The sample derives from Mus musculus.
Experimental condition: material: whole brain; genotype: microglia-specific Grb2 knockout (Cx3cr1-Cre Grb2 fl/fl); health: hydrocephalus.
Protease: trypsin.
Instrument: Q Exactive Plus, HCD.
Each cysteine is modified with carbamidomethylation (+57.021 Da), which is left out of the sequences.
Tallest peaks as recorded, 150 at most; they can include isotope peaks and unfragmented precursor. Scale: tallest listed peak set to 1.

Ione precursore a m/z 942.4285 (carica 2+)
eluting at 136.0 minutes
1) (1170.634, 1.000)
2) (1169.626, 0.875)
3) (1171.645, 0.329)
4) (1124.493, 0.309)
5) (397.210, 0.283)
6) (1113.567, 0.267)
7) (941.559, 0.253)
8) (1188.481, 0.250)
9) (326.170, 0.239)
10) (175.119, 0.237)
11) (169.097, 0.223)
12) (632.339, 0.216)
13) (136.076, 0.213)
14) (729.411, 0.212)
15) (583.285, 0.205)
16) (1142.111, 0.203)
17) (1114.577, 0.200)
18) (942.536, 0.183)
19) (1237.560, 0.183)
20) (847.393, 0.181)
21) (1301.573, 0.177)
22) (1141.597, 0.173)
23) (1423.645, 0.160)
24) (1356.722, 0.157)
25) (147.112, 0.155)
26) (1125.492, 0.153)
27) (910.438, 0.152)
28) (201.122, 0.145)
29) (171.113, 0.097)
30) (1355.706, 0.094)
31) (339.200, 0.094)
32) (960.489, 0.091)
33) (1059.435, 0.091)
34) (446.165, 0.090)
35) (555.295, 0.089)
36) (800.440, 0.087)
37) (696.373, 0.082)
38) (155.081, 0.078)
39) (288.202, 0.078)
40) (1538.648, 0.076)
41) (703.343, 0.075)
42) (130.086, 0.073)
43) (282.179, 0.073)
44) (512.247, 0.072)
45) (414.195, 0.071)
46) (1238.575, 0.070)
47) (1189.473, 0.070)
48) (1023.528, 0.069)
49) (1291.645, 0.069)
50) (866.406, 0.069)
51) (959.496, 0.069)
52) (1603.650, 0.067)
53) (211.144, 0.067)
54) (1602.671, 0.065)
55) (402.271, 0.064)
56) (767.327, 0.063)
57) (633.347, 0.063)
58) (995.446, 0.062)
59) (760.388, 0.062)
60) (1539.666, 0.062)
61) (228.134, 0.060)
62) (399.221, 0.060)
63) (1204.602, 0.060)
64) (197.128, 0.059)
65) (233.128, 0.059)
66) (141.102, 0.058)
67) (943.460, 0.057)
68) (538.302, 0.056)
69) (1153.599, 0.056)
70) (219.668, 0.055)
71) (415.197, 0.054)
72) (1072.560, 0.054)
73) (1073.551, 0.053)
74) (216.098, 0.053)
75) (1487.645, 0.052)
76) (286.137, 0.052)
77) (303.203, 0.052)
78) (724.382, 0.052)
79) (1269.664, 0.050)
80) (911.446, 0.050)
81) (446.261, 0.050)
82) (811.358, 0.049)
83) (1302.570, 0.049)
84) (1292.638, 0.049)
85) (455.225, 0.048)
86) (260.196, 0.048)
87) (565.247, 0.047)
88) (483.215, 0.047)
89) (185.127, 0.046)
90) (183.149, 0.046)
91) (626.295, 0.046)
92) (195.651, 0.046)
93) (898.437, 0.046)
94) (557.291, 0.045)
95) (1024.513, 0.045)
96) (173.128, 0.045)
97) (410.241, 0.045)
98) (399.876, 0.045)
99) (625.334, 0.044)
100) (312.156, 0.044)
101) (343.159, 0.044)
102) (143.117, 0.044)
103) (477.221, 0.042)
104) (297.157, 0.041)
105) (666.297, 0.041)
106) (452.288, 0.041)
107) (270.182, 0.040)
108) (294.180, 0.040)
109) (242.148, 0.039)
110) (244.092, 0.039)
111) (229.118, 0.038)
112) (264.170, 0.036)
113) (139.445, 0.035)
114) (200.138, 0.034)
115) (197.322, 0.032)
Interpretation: APIDWIEEYTTGM[Oxidation]ADR - secure
Modifications: oxidation on M13
Precursor error: +0.9 ppm
Matched intensity: 25%
Backbone bonds with an ion: 10 of 15
Protein match: Alpha-1,3/1,6-mannosyltransferase ALG2 (Alg2, Q9DBE8)
Observed mass: 1882.842 Da
Stretches of unproven order: A1-P2, E8-Y9, G12-D15
Fragment assignments: 397.210 is b4; 1188.481 is y10; 326.170 is internal PID; 175.119 is y1; 169.097 is b2; 136.076 is immonium Y; 583.285 is b5; 1237.560 is y11-CH4SO; 1301.573 is y11; 1423.645 is y12-CH4SO; 1059.435 is y9; 555.295 is a5; 696.373 is b6; 282.179 is b3; 512.247 is internal PIDW; 1602.671 is y13; 767.327 is y7; 995.446 is y9-CH4SO; 141.102 is a2; 415.197 is internal IDW; 1487.645 is y12; 1302.570 is y11 M+1; 565.247 is y5; 625.334 is internal PIDWI; 666.297 is y6; 264.170 is b3-H2O
Probable second peptide in the scan: LGLDGASVPLGAAQWGELK/2 at m/z 941.50, with 147.112 is y1; 171.113 is b2; 260.196 is y2; 399.221 is b4; 446.261 is y4; 632.339 is y5; 959.496 is y9; 1169.626 is y11